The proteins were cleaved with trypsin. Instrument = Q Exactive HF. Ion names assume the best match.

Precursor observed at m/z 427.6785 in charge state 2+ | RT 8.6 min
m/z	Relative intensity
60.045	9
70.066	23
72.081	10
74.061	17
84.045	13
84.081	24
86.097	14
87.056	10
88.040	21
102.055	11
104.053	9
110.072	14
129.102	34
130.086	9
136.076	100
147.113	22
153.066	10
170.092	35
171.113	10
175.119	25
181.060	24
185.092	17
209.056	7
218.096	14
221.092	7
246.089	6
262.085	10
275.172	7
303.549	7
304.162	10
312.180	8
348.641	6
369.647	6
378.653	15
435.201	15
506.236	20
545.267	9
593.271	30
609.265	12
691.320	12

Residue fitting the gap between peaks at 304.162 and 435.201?
The peaks are 131.039 apart, matching methionine (M) with residue mass 131.040.

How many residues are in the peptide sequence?
The peptide is 7 residues long.

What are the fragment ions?
m/z 593.271: y5
m/z 175.119: y1
m/z 506.236: y4
m/z 435.201: y3
m/z 84.045: immonium E-H2O
m/z 102.055: immonium E
m/z 87.056: a1
m/z 304.162: y2
m/z 262.085: b2
m/z 60.045: immonium S
m/z 104.053: immonium M

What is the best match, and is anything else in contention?
#1 NM[Oxidation]SAMER - 0.98

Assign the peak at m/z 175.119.
The peak at m/z 175.119 is y1: the last residue (R), charge 1+.

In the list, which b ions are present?
b2.